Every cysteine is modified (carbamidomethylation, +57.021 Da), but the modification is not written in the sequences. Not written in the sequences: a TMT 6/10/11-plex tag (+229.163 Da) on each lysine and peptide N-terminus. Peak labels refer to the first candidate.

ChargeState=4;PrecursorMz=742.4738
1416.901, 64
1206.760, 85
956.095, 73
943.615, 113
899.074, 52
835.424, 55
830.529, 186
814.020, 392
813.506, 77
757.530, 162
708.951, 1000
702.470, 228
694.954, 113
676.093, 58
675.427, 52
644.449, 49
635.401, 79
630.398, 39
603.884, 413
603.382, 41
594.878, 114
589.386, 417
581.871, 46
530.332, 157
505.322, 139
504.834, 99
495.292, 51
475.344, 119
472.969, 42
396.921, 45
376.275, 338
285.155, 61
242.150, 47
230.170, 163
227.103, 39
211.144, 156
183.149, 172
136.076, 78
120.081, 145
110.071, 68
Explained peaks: 376.28 (y1 +K) | 475.34 (y2 +V) | 589.39 (y3 +N) | 702.47 (y4 +I) | 830.53 (y5 +Q) | 943.62 (y6 +L) | 644.45 (b2 +GK) | 757.53 (b3 +L) | 504.83 (b6²⁺ +PPG) | 1206.76 (b8 +PT) | 603.88 (b8²⁺) | 1416.90 (b10 +PL) | 708.95 (b10²⁺) | 814.02 (b12²⁺ +PI) | 899.07 (b14²⁺ +IG) | 956.10 (b15²⁺ +N) | 813.51 (y5-NH3) | 594.88 (b8-H2O²⁺) | 183.15 (int. LP-CO) | 211.14 (int. LP) | 242.15 (int. LQ) | 285.16 (int. IGN) | 495.29 (int. PIIGN) | 230.17 (intact tag)
Rank 1: GKLPPGPTPLPIIGNILQINVK (confidence 0.99)
Chemical formula: C131[13C]12H243N30[15N]3O33
Mass error: -0.1 ppm
Share of listed intensity explained: 79%
Backbone bonds with an ion: 14 of 21
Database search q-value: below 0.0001
Protein's organism: Mus musculus

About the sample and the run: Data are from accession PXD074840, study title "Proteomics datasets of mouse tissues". The sample was prepared from Mus musculus. The sample: strain: C57BL/6N; sex: male and female mixed in TMT set. Protein cleavage by trypsin. MS instrument: Orbitrap Exploris 240 | fragmentation: HCD.